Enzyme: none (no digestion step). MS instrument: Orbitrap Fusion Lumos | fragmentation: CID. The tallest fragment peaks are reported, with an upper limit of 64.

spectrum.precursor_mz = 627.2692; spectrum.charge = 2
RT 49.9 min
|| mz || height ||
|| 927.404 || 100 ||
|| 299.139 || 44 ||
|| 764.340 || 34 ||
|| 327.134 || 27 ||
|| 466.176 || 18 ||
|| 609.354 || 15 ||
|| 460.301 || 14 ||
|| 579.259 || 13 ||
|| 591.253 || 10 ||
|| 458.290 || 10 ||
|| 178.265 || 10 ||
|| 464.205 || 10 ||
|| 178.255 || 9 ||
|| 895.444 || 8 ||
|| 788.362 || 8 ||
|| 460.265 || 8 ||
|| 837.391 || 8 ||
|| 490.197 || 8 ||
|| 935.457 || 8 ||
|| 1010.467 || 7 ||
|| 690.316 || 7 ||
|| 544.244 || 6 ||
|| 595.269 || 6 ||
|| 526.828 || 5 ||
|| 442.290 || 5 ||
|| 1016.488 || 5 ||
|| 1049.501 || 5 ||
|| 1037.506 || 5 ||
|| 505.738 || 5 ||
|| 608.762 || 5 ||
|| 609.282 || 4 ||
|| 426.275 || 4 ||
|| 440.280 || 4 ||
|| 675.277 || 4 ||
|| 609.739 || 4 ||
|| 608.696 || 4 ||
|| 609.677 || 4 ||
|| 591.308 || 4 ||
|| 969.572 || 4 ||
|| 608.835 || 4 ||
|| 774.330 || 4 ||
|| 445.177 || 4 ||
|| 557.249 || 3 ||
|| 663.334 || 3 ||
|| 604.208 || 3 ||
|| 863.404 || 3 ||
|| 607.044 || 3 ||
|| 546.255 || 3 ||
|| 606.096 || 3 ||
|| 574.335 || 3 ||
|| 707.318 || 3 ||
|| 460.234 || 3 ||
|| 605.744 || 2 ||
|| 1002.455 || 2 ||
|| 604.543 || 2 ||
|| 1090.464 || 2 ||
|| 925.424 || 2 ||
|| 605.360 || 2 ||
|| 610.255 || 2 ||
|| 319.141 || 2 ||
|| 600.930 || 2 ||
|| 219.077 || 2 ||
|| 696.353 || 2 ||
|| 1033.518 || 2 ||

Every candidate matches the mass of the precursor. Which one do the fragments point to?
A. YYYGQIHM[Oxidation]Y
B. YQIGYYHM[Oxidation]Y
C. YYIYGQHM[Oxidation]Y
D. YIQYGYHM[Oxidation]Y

Option A: YYYGQIHM[Oxidation]Y. Matched b and y ions by option: 12 for A, 4 for B, 7 for C and 4 for D.

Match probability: 0.99
Assignments: 299.139 = a2, 327.134 = b2, 464.205 = y7 2+, 466.176 = y3, 490.197 = b3, 579.259 = y4, 595.269 = precursor-CH4SO 2+, 675.277 = b5, 707.318 = y5, 764.340 = y6, 788.362 = b6, 863.404 = y7-CH4SO, 925.424 = b7, 927.404 = y7, 1090.464 = y8
Probably mixed in: SESLFVSNHAY (2+), giving 591.253 = y5, 663.334 = b6, 690.316 = y6, 837.391 = y7, 1037.506 = y9